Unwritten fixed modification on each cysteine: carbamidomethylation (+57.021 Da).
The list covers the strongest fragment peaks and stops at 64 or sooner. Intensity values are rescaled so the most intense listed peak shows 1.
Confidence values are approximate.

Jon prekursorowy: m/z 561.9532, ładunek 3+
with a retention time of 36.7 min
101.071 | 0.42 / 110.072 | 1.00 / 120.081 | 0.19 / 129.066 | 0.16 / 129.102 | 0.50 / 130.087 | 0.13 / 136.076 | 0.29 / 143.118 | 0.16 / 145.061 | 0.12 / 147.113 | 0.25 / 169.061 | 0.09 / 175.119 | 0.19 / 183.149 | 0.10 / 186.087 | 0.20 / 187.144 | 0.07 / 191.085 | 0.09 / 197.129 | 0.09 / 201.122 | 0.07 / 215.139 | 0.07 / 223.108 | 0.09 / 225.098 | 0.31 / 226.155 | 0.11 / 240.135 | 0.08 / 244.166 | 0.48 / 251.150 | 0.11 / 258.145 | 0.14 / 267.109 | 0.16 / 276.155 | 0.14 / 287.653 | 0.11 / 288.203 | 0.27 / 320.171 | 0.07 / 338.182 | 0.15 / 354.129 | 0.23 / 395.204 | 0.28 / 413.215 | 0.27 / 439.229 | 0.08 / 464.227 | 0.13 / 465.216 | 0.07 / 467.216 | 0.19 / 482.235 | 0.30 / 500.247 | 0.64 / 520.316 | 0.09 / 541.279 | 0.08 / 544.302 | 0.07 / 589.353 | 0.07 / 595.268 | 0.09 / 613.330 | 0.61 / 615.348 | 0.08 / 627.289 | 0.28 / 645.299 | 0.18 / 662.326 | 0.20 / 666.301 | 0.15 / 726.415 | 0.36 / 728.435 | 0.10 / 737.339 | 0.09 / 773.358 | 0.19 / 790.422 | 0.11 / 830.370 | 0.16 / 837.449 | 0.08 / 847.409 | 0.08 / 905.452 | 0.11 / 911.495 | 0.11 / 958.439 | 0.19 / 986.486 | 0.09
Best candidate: (carb)-TIHSYQGQIISHEK (0.99)
Mods: carbamylation on the N-terminus
Elemental formula: C73H114N22O24
Error: +0.1 ppm
Explained intensity: 64%
Precursor neutral mass: 1682.838 Da
Stretches of unproven order: G7-Q8
Explained peaks: 101.071 [immonium Q], 110.072 [immonium H], 129.102 [y1-H2O], 130.087 [y1-NH3], 136.076 [immonium Y], 145.061 [b1], 147.113 [y1], 186.087 [internal-QG], 201.122 [internal-IS], 225.098 [internal-HS], 240.135 [b2-H2O], 251.150 [internal-IH], 258.145 [b2], 267.109 [internal-HE], 276.155 [y2], 320.171 [internal-IHS-H2O], 338.182 [internal-IHS], 395.204 [b3], 413.215 [y3], 464.227 [b4-H2O], 482.235 [b4], 500.247 [y4], 613.330 [y5], 627.289 [b5-H2O], 645.299 [b5], 726.415 [y6], 773.358 [b6], 837.449 [y7-NH3], 911.495 [y8], 958.439 [b8]

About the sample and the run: Sample organism: Homo sapiens. The sample: material: liver tissue; method: LC-MS/MS, Q Exactive HF. The enzyme used for digestion was trypsin. Frag. method: HCD.